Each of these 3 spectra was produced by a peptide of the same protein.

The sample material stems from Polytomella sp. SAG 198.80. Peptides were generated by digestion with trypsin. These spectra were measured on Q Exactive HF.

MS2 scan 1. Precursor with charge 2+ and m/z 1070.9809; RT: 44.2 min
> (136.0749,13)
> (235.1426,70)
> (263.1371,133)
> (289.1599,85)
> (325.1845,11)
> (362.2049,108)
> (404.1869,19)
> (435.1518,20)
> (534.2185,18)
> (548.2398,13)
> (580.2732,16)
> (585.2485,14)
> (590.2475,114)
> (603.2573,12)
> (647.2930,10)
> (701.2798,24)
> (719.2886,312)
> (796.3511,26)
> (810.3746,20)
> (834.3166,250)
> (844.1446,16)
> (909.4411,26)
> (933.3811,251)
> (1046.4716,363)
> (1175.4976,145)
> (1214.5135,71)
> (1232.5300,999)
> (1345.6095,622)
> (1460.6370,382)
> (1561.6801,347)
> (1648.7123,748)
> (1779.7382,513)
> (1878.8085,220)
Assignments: [(289.1599, "y2 +NR"), (404.1869, "y3 +D"), (590.2475, "y5 +GE"), (719.2886, "y6 +E"), (834.3166, "y7 +D"), (933.3811, "y8 +V"), (1046.4716, "y9 +L"), (1175.4976, "y10 +E"), (1232.5300, "y11 +G"), (1345.6095, "y12 +L"), (1460.6370, "y13 +D"), (1561.6801, "y14 +T"), (1648.7123, "y15 +S"), (1779.7382, "y16 +M"), (1878.8085, "y17 +V"), (263.1371, "b2 +YV"), (362.2049, "b3 +V"), (580.2732, "b5 +MS"), (796.3511, "b7 +TD"), (909.4411, "b8 +L"), (701.2798, "y6-H2O"), (1214.5135, "y11-H2O"), (235.1426, "a2"), (435.1518, "int(MSTD)"), (136.0749, "imm. Y")]
Assignment: YVVMSTDLGELVDEGEDNR, firm, 99%

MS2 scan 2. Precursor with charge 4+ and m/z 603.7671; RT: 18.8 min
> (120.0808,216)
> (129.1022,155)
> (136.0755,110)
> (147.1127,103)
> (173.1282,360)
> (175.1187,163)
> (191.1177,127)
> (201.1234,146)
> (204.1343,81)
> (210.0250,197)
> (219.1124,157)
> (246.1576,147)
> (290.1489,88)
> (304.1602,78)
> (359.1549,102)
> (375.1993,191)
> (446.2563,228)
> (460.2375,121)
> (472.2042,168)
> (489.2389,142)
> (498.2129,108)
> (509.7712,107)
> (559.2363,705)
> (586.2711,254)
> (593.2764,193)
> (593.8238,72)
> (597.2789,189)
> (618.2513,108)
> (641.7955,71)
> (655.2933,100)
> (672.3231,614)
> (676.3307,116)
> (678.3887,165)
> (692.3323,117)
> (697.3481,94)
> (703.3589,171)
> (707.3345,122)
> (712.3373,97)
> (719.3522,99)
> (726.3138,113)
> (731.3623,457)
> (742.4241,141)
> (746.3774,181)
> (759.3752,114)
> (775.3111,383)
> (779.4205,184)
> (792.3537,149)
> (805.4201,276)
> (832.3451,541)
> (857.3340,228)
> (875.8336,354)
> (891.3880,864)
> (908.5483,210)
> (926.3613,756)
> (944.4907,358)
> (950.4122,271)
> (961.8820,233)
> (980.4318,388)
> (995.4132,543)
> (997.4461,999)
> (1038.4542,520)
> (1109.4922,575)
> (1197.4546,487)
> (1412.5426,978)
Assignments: [(175.1187, "y1 +R"), (472.2042, "y3 +HC[+57.0215]"), (559.2363, "y4 +S"), (672.3231, "y5 +L"), (832.3451, "y6 +C[+57.0215]"), (995.4132, "y7 +Y"), (498.2129, "y7++"), (1197.4546, "y9 +SD"), (1412.5426, "y12 +GSA"), (775.3111, "y13++ +H"), (875.8336, "y16++ +GGS"), (926.3613, "y17++ +T"), (961.8820, "y18++ +A"), (201.1234, "b2 +SI"), (655.2933, "y5-NH3"), (173.1282, "a2"), (290.1489, "int(FAA)"), (120.0808, "imm. F"), (136.0755, "imm. Y")]
Assignment: SIFAAATGGSHGSASDYC[+57.0215]LSHC[+57.0215]R, firm, 99%

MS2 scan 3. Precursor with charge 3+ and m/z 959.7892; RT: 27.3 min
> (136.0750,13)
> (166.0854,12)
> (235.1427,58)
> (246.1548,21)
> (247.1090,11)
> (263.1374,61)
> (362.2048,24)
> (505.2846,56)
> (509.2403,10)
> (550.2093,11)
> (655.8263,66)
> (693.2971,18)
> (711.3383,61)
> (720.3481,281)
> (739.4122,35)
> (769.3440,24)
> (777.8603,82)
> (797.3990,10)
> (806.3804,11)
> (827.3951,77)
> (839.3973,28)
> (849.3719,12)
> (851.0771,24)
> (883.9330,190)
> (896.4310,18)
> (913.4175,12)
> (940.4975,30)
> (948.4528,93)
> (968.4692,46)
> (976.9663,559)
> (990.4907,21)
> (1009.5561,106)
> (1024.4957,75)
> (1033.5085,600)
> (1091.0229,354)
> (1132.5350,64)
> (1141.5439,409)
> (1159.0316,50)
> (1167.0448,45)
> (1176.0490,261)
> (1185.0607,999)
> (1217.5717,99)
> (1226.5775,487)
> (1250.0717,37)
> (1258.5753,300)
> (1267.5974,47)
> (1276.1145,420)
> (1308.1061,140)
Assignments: [(246.1548, "y2 +AR"), (739.4122, "y6"), (1009.5561, "y8 +NR"), (505.2846, "y8++"), (655.8263, "y11++ +GED"), (720.3481, "y12++ +E"), (777.8603, "y13++ +D"), (827.3951, "y14++ +V"), (883.9330, "y15++ +L"), (948.4528, "y16++ +E"), (976.9663, "y17++ +G"), (1033.5085, "y18++ +L"), (1091.0229, "y19++ +D"), (1141.5439, "y20++ +T"), (1185.0607, "y21++ +S"), (1258.5753, "y22++ +M[+15.9949]"), (1308.1061, "y23++ +V"), (263.1374, "b2 +YV"), (362.2048, "b3 +V"), (509.2403, "b4 +M[+15.9949]"), (711.3383, "y12-H2O++"), (769.3440, "y13-NH3++"), (1024.4957, "y18-H2O++"), (1132.5350, "y20-H2O++"), (1176.0490, "y21-H2O++"), (1226.5775, "y22-CH4SO++"), (1250.0717, "y22-NH3++"), (1276.1145, "y23-CH4SO++"), (235.1427, "a2"), (247.1090, "int(VM[+15.9949])"), (136.0750, "imm. Y")]
Assignment: YVVM[+15.9949]STDLGELVDEGEDNRHKVEAR, firm, 99%

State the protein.
UspA domain-containing protein (PPAR00522_LOCUS14004, A0A7S0VC41, Polytomella parva).

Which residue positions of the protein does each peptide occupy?
YVVMSTDLGELVDEGEDNR (44-62), YVVMSTDLGELVDEGEDNRHKVEAR (44-68), SIFAAATGGSHGSASDYCLSHCR (133-155).

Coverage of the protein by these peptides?
48 of 165 residues (29%).